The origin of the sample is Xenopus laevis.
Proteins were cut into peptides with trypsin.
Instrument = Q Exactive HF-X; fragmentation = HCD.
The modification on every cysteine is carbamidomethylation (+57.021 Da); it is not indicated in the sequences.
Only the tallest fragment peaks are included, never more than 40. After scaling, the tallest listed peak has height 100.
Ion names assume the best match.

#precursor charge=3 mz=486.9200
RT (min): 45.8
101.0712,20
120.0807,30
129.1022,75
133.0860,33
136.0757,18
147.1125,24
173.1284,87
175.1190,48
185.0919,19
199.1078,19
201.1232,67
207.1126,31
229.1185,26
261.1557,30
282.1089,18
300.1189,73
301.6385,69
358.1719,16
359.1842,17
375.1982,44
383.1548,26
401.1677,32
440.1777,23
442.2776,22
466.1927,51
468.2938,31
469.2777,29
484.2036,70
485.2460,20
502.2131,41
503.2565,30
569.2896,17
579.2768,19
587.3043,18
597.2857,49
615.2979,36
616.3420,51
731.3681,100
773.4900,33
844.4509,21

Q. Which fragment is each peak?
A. 147.1125: y1; 261.1557: y2; 375.1982: y3; 503.2565: y4; 616.3420: y5; 731.3681: y6; 844.4509: y7; 185.0919: b2; 300.1189: b3; 401.1677: b4; 502.2131: b5; 615.2979: b6; 129.1022: y1-H2O; 358.1719: y3-NH3; 485.2460: y4-H2O; 282.1089: b3-H2O; 383.1548: b4-H2O; 484.2036: b5-H2O; 597.2857: b6-H2O; 587.3043: a6; 201.1232: int. LD-CO; 229.1185: int. LD; 101.0712: imm. Q

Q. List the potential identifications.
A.
1. PSDTTLLDLQNNK, 99%